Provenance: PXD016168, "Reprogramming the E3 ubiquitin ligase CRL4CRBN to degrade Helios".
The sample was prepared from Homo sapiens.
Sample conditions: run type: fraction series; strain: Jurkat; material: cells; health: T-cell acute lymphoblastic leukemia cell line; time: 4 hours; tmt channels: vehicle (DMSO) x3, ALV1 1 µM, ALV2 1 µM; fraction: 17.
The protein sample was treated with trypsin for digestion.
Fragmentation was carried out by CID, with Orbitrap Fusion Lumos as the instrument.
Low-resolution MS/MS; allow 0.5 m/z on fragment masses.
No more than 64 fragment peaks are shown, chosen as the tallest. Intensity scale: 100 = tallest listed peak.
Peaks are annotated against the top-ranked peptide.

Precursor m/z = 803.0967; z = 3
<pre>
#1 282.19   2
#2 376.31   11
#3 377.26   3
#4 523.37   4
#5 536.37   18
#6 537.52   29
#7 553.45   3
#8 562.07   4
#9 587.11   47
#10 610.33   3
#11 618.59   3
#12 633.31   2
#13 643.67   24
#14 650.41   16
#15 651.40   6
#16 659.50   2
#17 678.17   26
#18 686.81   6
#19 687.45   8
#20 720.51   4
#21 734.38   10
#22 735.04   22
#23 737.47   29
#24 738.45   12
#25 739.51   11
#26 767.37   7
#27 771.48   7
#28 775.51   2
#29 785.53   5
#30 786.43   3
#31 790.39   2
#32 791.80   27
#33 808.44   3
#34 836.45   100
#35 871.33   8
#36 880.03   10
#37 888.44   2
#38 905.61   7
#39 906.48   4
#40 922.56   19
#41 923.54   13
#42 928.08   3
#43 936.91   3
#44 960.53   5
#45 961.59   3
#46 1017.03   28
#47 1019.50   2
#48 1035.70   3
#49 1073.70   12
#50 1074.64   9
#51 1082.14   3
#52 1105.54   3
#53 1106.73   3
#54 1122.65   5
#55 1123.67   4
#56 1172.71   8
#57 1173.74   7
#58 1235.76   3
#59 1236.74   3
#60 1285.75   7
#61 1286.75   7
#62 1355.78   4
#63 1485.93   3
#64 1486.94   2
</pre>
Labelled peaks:
mz,ion
376.31,y1
536.37,y2
650.41,y3
737.47,y4
808.44,y5
922.56,y6
1035.70,y7
1122.65,y8
562.07,y8^2+
1235.76,y9
618.59,y9^2+
960.53,b6
1073.70,b7
537.52,b7^2+
1172.71,b8
587.11,b8^2+
1285.75,b9
643.67,b9^2+
1485.93,b11
836.45,b13^2+
720.51,y4-NH3
790.39,y5-H2O
1355.78,b10-NH3
678.17,b10-H2O^2+
734.38,b11-H2O^2+
377.26,y1 13C
651.40,y3 13C
738.45,y4 13C
923.54,y6 13C
961.59,b6 13C
1074.64,b7 13C
1123.67,y8 13C
1173.74,b8 13C
1286.75,b9 13C
1486.94,b11 13C
Best hit: [TMT6plex]-VLEDC[Carbamidomethyl]NIVLSLNASNC[Carbamidomethyl]K[TMT6plex]
Confidence: 99%
Chemical formula: C96[13C]8H177N25[15N]2O33S2; Monoisotopic mass: 2406.2653 Da; Share of listed intensity explained: 70%; Cleavages seen: 11 of 16; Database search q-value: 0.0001; Protein match: Zinc finger CCCH domain-containing protein 7A (ZC3H7A, Q8IWR0); Location: 108-124; Neutral mass: 2406.268 Da; Order not shown by the fragments: V1-N6